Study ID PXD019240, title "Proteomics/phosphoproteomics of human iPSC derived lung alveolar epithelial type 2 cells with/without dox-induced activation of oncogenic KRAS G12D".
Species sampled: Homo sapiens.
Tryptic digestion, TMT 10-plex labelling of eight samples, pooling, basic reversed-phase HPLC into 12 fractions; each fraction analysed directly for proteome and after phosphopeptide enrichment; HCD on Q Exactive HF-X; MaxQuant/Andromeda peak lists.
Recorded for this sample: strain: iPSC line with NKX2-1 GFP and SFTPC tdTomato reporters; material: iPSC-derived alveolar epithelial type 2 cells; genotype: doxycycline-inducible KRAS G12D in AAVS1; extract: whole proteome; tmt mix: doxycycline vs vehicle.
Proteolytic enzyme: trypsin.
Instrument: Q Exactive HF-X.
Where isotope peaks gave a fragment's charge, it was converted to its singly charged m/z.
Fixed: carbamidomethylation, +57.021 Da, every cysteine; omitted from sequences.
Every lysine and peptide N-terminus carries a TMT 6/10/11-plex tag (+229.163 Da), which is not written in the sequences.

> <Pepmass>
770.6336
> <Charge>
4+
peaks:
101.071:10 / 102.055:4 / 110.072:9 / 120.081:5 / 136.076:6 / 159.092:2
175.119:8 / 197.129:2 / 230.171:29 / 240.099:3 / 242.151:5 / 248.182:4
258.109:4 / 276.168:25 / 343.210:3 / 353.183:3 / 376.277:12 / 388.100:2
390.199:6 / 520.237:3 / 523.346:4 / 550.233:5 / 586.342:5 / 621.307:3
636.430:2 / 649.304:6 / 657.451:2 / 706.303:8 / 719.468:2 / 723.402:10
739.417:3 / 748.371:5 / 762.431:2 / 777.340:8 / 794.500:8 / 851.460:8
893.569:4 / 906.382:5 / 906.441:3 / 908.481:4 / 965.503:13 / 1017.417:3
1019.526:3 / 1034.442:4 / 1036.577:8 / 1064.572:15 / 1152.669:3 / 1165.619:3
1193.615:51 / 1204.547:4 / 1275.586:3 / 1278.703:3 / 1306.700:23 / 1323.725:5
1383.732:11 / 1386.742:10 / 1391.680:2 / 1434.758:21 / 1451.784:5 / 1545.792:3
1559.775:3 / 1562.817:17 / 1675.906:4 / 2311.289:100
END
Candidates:
- EQVHQGGVELQQLEAGLQEAGEEDTR	99%
Mass error: -0.1 ppm | Explained intensity: 57% | Bond coverage: 20 of 25 | From protein: Kinetochore protein Spc24 (SPC24, Q8NBT2) | Position in protein: 71-96 | Species: Homo sapiens | Observed mass: 3078.505 Da
Annotated peaks: 1193.615 [b9+]; 230.171 [cleaved tag]; 276.168 [y2+]; 1306.700 [b10+]; 1434.758 [b11+]; 1562.817 [b12+]; 1064.572 [b8+]; 965.503 [b7+]; 723.402 [b4+]; 101.071 [immonium Q]; 110.072 [immonium H]; 1036.577 [a8+]; 175.119 [y1+]; 851.460 [b5+]; 777.340 [y7+]; 706.303 [y6+]; 906.382 [y8+]; 586.342 [b3+]; 242.151 [int. LQ]; 102.055 [immonium E]; 1034.442 [y9+]; 1675.906 [b13+]; 908.481 [b6+]; 1204.547 [y11+]; 258.109 [int. QE]; 1165.619 [a9+]; 1545.792 [b12-NH3+]; 1275.586 [y12+]; 1017.417 [y9-NH3+]; 1278.703 [a10+]; 240.099 [int. QE-H2O]; 520.237 [y4+]